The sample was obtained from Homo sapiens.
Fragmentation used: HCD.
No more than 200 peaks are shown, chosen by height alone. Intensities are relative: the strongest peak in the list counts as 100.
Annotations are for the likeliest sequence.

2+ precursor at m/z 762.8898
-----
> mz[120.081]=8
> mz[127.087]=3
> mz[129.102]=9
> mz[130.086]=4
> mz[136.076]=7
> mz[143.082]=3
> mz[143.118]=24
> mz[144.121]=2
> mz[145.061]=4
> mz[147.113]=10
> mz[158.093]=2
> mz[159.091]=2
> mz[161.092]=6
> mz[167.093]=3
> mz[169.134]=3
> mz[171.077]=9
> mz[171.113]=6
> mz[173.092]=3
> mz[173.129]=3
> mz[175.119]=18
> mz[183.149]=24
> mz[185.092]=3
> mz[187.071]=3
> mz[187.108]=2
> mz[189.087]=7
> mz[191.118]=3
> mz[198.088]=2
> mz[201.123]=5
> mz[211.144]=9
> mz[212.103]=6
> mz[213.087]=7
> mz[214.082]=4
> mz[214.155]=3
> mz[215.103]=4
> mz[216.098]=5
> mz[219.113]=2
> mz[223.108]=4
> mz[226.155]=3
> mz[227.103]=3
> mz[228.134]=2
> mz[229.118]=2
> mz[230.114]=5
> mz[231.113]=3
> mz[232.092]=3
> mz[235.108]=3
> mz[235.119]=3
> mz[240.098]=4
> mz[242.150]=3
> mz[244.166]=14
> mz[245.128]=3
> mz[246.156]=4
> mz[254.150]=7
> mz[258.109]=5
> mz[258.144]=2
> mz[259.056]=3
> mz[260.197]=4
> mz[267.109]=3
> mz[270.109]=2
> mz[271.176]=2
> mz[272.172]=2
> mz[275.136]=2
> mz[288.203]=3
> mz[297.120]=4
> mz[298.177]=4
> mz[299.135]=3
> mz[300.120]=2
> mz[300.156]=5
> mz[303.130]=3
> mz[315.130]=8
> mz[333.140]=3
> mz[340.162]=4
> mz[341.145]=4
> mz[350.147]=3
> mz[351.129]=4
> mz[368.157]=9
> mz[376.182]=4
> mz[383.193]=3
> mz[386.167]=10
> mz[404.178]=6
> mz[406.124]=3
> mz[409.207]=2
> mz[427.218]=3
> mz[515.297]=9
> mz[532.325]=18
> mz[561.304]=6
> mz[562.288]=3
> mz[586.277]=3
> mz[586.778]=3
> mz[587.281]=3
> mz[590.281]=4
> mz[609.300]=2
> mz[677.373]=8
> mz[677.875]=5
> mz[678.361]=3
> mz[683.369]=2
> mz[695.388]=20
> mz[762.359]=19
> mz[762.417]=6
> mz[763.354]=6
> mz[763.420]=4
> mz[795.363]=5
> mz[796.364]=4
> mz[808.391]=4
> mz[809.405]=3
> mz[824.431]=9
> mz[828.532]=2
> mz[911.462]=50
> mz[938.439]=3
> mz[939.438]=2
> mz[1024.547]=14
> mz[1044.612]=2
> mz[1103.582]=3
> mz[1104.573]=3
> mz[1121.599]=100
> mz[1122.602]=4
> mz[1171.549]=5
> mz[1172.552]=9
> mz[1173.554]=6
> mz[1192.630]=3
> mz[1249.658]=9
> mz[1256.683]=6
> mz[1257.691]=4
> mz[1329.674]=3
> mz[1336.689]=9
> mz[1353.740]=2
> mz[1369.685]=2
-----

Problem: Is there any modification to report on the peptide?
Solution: None to report.

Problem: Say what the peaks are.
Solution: immonium F = 120.081, immonium Y = 136.076, SG internal = 145.061, y1-17 = 158.093, a2 = 161.092, b2-18 = 171.077, IS-28 internal = 173.129, y1 = 175.119, PI-28 internal = 183.149, b2 = 189.087, SGA-18 internal = 198.088, IS internal = 201.123, PI internal = 211.144, SSG-18 internal = 214.082, SGA internal = 216.098, SSG internal = 232.092, PF internal = 245.128, b3-18 = 258.109, y2-17 = 271.176, y2 = 288.203, PIS internal = 298.177, SSGA internal = 303.130, b4-18 = 315.130, b4 = 333.140, a5 = 376.182, b5-18 = 386.167, b5 = 404.178, PISE internal = 427.218, y4-17 = 515.297, y4 = 532.325, y9^2 = 561.304, PISEY internal = 590.281, y5-17 = 678.361, y5 = 695.388, y6 = 824.431, y7 = 911.462, y8 = 1024.547, y9-18 = 1103.582, y9 = 1121.599, y9+i = 1122.602, y10 = 1192.630, y11 = 1249.658, y12 = 1336.689

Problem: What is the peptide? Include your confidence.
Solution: TSSGAPISEYPFIR
Match confidence: 99%